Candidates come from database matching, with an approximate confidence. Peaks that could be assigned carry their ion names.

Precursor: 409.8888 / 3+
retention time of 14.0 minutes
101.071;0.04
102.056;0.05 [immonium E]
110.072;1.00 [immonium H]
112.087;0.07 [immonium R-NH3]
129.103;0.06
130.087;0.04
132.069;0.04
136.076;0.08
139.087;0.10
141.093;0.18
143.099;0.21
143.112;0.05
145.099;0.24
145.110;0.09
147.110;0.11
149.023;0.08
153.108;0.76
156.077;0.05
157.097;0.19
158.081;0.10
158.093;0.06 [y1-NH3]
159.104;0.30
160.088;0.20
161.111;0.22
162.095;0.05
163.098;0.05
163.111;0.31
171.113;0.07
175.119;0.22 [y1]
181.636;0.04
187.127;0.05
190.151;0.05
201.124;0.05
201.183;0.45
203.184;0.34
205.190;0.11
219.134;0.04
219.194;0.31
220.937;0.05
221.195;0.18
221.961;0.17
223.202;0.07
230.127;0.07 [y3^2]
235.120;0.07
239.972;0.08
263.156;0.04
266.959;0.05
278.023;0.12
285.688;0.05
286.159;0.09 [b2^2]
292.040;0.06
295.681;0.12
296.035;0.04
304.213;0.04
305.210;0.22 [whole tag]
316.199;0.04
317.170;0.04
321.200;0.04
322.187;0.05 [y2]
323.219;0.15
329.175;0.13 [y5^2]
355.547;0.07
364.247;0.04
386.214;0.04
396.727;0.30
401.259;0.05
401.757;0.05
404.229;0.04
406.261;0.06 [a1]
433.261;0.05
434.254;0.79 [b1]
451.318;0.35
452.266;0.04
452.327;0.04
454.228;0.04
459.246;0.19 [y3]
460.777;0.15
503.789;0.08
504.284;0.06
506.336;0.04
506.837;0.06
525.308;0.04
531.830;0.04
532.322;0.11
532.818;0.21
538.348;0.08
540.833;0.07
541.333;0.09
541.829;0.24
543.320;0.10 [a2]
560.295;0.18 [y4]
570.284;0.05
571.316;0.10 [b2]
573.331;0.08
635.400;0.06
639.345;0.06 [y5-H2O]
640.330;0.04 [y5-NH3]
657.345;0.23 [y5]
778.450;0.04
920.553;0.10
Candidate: (+304.21)-EHPTHFR (99%)
Modifications: an iTRAQ 8-plex tag on the N-terminus
Molecular formula: C48[13C]7H82N17[15N]O14
Share of listed intensity explained: 29%
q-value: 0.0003
Observed mass: 1226.645 Da
Order taken from the database: none

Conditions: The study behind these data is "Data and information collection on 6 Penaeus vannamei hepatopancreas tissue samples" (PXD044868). Sample source (organism): Penaeus vannamei. Recorded for this sample: material: hepatopancreas; treatment: white spot syndrome virus infection; time: 12 h post infection. Proteins were cut into peptides with trypsin. Measured on Q Exactive HF.